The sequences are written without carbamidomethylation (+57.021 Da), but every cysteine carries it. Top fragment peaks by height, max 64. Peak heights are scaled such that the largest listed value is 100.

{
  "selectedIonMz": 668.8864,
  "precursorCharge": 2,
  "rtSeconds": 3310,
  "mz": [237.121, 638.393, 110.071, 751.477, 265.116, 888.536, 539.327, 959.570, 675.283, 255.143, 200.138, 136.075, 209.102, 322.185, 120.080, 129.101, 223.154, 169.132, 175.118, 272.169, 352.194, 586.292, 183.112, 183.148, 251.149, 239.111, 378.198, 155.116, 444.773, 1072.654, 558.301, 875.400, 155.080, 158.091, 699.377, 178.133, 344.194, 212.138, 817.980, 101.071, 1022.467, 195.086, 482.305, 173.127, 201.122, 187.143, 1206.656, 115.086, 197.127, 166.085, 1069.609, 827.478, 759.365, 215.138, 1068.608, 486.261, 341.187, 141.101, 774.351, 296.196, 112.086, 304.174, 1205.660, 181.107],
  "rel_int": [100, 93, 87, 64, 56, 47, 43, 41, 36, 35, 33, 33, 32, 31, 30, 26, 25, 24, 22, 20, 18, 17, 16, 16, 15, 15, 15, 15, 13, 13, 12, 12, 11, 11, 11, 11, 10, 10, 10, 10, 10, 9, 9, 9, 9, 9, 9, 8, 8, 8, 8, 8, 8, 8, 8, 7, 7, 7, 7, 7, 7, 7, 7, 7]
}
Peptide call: TYLAHIVGPIPR
Estimated confidence: high
Calculated monoisotopic mass: 1335.7663 Da
Precursor error: -6.0 ppm
Share of listed intensity explained: 66%
Cleavages seen: 9 of 11
Protein match: Pseudouridine synthase (SCO1768, Q9S232)
Position in protein: 265-276
Species: Streptomyces coelicolor
Fragment annotation: imm(H) at 110.07, imm(R-NH3) at 112.09, imm(Y) at 136.08, int GP at 155.08, y1-NH3 at 158.09, y1 at 175.12, int AH-CO at 181.11, int AH at 209.10, int HI-CO at 223.15, a2 at 237.12, int HI at 251.15, y2-NH3 at 255.14, b2 at 265.12, y2 at 272.17, int LAH at 322.19, b6-H2O++ at 341.19, b3 at 378.20, y8++ at 444.77, y4 at 482.31, y5 at 539.33, a5 at 558.30, b5 at 586.29, y6 at 638.39, b6 at 699.38, y7 at 751.48, y8 at 888.54, y9 at 959.57, y10 at 1072.65

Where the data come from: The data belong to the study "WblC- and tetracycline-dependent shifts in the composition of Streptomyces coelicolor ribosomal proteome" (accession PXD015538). organism=Streptomyces coelicolor A3(2). Recorded for this sample: strain: A3(2); material: 70S ribosome fraction; genotype: wblC deletion mutant; treatment: tetracycline; dose: 0.25 µg/ml; time: 2 h. The protease used was trypsin. Setup: Q Exactive, HCD.